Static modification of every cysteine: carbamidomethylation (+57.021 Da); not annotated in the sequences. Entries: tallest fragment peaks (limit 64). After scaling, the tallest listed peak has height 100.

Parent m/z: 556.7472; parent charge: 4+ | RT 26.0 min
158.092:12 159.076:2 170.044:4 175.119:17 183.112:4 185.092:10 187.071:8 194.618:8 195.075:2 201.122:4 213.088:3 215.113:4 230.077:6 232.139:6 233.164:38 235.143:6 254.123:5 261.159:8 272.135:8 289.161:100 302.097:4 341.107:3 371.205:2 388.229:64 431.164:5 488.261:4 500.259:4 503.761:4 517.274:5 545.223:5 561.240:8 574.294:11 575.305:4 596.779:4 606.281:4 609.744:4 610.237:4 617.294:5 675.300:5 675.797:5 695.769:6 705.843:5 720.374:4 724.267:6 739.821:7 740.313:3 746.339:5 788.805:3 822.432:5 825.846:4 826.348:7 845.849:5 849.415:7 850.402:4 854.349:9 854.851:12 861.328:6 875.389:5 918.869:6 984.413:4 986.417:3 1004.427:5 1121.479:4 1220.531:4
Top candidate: FLNDDQHNHVEEGDGEVGGR
Confidence in the match: high, 99%
Chemical formula: C91H134N30O36; Theoretical neutral mass: 2222.9577 Da; Precursor mass error: +0.9 ppm; Bond coverage: 12 of 19; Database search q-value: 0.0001; Protein match: Transmembrane protein (TGGT1_258870A, S7UYU8); Location: 226-245; Species: Toxoplasma gondii; Observed mass: 2222.960 Da
Peak labels: 158.092 [y1-NH3], 159.076 [int. EG-CO], 175.119 [y1], 187.071 [int. EG], 194.618 [y4++], 215.113 [y2-NH3], 230.077 [int. ND], 232.139 [y2], 233.164 [a2], 261.159 [b2], 272.135 [y3-NH3], 289.161 [y3], 302.097 [int. EGD], 371.205 [y4-NH3], 388.229 [y4], 517.274 [y5], 561.240 [b9++], 574.294 [y6], 675.300 [b11++], 675.797 [b11++ iso1], 739.821 [b12++], 746.339 [y8], 825.846 [b14++], 826.348 [b14++ iso1], 845.849 [b15-NH3++], 854.349 [b15++], 854.851 [b15++ iso1], 875.389 [y9], 918.869 [b16++], 984.413 [b8], 986.417 [y10-H2O], 1004.427 [y10], 1121.479 [b9], 1220.531 [b10]

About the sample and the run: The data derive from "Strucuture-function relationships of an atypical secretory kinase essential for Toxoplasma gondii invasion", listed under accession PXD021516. Species sampled: Toxoplasma gondii GT1. The proteins underwent trypsin digestion. Source instrument: Q Exactive Plus.